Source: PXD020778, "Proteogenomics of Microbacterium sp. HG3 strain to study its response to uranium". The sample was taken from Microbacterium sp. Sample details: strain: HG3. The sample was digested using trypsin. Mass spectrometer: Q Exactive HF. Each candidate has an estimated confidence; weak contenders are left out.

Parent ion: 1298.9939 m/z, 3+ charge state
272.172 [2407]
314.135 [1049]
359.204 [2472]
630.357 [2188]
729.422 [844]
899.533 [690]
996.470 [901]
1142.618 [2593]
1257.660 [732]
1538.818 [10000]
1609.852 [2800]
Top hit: SEPTDPVAGAAYLQGTALDLDSLAPALDGADAVVSALSPR
Posterior probability: 0.90
Bond coverage: 10 of 39
Peaks accounted for: 272.17 is y2+ | 314.14 is b3+ | 359.20 is y3+ | 630.36 is y6+ | 729.42 is y7+ | 899.53 is y9+ | 996.47 is b11+ | 1142.62 is y12+ | 1538.82 is y16+ | 1609.85 is y17+